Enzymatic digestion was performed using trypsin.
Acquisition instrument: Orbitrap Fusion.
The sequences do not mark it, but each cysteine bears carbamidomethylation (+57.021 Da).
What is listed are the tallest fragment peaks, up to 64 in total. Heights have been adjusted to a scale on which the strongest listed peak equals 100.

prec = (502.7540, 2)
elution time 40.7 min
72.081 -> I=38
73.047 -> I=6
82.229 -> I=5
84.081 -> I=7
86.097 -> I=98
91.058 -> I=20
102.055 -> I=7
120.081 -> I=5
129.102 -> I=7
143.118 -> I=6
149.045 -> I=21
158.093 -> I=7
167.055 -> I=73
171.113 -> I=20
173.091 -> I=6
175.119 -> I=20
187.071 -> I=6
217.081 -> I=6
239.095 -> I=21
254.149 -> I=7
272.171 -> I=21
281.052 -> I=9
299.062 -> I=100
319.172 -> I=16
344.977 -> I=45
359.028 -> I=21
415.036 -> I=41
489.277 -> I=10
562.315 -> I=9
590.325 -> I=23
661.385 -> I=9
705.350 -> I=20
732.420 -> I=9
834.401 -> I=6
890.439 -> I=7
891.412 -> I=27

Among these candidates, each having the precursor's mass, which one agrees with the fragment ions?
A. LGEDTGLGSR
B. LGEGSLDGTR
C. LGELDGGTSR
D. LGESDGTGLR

A, sequence LGEDTGLGSR. How many b and y ions match? 8 for A, 5 for B, 5 for C and 5 for D.

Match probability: 0.99
Assigned peaks: 86.097 (imm. L/I); 102.055 (imm. E); 143.118 (a2+); 158.093 (y1-NH3+); 171.113 (b2+); 175.119 (y1+); 319.172 (y3+); 489.277 (y5+); 590.325 (y6+); 705.350 (y7+); 834.401 (y8+); 891.412 (y9+)